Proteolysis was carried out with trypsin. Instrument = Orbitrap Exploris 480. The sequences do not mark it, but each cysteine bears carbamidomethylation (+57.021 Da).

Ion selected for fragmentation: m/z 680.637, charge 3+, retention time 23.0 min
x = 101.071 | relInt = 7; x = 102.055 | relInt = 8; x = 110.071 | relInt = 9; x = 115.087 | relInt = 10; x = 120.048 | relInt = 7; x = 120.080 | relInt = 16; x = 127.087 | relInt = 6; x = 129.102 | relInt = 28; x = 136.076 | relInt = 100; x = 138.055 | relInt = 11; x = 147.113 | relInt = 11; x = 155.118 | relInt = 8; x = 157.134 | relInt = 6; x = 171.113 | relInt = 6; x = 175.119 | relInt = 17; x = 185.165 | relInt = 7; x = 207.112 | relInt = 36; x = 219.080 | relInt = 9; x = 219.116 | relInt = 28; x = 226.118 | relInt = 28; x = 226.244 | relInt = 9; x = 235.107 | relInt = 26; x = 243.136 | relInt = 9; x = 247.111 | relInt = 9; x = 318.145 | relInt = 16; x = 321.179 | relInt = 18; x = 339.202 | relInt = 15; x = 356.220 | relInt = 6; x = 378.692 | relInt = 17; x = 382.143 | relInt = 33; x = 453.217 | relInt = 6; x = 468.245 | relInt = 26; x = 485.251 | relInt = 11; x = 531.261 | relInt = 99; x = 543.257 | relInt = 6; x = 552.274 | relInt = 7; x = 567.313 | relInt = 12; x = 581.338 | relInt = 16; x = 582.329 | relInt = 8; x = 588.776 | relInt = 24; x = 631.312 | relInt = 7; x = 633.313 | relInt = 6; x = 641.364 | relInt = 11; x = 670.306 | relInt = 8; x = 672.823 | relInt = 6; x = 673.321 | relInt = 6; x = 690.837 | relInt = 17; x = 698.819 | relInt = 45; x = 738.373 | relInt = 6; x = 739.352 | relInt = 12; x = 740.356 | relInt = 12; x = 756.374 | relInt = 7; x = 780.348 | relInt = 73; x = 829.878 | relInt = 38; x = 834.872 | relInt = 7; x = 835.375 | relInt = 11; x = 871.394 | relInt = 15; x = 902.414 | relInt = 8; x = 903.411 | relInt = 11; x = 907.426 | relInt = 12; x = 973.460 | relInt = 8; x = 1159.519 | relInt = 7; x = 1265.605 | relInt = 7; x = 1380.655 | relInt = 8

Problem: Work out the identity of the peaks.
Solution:
mz,ion
120.080,F immonium
136.076,Y immonium
175.119,y1
207.112,a2
219.080,int(AM(ox))
219.116,int(M(ox)V-CO)
235.107,b2
247.111,int(M(ox)V)
318.145,b3-CH4SO
321.179,y4^2+
378.692,y5^2+
382.143,b3
485.251,y3
531.261,y8^2+
588.776,y9^2+
670.306,y10^2+
698.819,y11^2+
738.373,y5-H2O
739.352,y5-NH3
756.374,y5
780.348,y12^2+
829.878,y13^2+
902.414,y6-NH3
973.460,y7-NH3
1159.519,y9-NH3

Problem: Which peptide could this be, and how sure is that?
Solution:
1) YAM(ox)VYGYN(deam)AAYDRYFR: secure, 99%

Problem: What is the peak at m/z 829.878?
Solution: m/z 829.878 is y13^2+: the last 13 residues (VYGYNAAYDRYFR), charge 2+.